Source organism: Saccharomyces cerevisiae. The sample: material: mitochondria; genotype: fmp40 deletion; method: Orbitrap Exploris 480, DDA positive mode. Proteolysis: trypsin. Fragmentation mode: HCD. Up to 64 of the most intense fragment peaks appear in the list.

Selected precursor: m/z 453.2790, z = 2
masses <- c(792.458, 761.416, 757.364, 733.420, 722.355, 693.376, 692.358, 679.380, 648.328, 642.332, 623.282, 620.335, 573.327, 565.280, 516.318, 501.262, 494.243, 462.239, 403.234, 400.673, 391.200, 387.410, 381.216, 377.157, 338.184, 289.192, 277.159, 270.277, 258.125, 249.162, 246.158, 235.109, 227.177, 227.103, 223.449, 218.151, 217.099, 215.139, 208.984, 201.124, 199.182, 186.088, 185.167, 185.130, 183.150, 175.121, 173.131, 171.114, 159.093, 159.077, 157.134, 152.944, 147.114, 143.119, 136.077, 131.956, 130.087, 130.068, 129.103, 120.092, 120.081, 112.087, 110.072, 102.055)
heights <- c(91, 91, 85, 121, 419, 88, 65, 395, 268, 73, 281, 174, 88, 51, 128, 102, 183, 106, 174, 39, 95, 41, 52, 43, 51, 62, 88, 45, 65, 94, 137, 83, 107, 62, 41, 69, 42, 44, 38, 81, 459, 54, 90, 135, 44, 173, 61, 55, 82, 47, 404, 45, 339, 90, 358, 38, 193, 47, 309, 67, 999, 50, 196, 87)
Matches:
1) LLYINAAK (high, 99%)
Modified residues: none | Molecular formula: C43H72N10O11 | Precursor error: +5.8 ppm | Intensity explained: 34% | Backbone bonds with an ion: 7 of 7 | Species: Saccharomyces cerevisiae
Annotation: 147.11: y(1)+, 218.15: y(2)+, 289.19: y(3)+, 403.23: y(4)+, 516.32: y(5)+, 679.38: y(6)+, 792.46: y(7)+, 227.18: b(2)+, 129.10: y(1)-H2O+, 130.09: y(1)-NH3+, 201.12: y(2)-NH3+, 199.18: a(2)+, 391.20: internal-YIN, 462.24: internal-YINA, 136.08: immonium Y